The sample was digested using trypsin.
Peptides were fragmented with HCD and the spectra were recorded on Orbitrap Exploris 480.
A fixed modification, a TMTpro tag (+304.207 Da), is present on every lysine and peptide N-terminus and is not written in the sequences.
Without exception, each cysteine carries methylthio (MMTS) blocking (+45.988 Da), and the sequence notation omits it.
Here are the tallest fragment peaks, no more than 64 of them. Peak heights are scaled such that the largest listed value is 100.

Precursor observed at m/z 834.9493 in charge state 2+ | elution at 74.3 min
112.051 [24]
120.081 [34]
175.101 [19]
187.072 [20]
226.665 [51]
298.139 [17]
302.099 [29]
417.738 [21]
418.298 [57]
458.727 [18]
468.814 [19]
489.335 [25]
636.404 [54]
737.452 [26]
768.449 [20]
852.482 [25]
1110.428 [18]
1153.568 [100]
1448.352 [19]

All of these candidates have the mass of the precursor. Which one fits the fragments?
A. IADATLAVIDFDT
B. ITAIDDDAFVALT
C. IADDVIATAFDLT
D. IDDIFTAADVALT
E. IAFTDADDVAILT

E, peptide IAFTDADDVAILT.

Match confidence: 99%
Peak assignments: {"1153.568": "b8", "418.298": "b1", "636.404": "b3", "120.081": "Imm-F", "302.099": "int(DAD)", "737.452": "b4", "489.335": "b2", "852.482": "b5", "187.072": "int(DA)"}